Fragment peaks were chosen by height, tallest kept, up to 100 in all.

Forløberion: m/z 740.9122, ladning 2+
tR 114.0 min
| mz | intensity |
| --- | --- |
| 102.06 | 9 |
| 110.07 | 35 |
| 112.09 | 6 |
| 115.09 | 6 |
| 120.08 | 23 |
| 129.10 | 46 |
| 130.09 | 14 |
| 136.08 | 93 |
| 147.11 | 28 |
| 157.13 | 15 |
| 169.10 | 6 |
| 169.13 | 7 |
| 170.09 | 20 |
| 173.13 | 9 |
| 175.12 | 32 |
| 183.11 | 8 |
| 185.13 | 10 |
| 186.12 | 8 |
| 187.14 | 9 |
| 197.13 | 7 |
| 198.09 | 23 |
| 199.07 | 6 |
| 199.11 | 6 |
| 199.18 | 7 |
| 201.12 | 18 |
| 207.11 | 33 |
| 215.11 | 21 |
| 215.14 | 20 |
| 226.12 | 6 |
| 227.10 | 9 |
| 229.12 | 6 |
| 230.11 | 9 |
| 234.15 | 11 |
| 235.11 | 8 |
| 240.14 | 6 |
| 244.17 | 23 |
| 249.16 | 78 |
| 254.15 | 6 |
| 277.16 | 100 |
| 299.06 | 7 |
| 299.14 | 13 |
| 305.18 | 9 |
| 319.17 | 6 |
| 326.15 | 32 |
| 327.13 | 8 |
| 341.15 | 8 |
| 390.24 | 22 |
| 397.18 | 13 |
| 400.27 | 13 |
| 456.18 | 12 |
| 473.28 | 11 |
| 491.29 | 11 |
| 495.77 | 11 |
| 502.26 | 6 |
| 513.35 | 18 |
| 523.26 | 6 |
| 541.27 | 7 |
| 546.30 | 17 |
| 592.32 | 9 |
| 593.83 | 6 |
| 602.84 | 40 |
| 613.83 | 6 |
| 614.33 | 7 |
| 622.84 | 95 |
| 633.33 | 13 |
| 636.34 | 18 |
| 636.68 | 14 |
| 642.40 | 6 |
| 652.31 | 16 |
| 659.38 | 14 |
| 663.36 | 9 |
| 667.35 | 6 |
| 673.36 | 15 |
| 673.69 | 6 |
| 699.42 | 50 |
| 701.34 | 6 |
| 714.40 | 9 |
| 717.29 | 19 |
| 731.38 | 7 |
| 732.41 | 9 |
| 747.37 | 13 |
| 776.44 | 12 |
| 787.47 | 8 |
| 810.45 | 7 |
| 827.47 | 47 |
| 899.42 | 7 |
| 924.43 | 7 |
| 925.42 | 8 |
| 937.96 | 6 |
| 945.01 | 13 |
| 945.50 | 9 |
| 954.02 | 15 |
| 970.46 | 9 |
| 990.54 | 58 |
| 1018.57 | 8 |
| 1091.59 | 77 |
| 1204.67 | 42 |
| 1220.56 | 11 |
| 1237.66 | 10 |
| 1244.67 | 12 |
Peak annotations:
m/z 147.11: y1 +K
m/z 244.17: y2 +P
m/z 400.27: y3 +R
m/z 513.35: y4 +L
m/z 642.40: y5 +E
m/z 699.42: y6 +G
m/z 827.47: y7 +Q
m/z 990.54: y8 +Y
m/z 495.77: y8^2
m/z 1091.59: y9 +T
m/z 546.30: y9^2
m/z 1204.67: y10 +L
m/z 602.84: y10^2
m/z 659.38: y11^2 +L
m/z 277.16: b2 +YL
m/z 390.24: b3 +L
m/z 491.29: b4 +T
m/z 1237.66: b10
m/z 129.10: y1-H2O
m/z 130.09: y1-NH3
m/z 810.45: y7-NH3
m/z 593.83: y10-H2O^2
m/z 473.28: b4-H2O
m/z 636.34: b5-H2O
m/z 249.16: a2
m/z 187.14: internal LT-CO
m/z 197.13: internal LT-H2O
m/z 215.14: internal LT
m/z 102.06: imm E
m/z 112.09: imm R-NH3
m/z 136.08: imm Y
First choice: YLLTYQGELRPK
Confidence: 99%
Molecular formula: C69H109N17O19 | Precursor mass error: +0.9 ppm | Matched intensity: 51% | Cleavages seen: 11 of 11 | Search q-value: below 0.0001 | Protein: Exostosin-3 (botv, Q9XZ08) | Position in protein: 404-415 | Measured neutral mass: 1479.810 Da | Order not shown by the fragments: none

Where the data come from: The specimen is from Drosophila melanogaster. Sample details: strain: S2R+; material: cells; genotype: control knockdown (lacZ dsRNA). For digestion, trypsin was used. Tandem mass spectra were obtained on Q Exactive Plus by means of HCD fragmentation.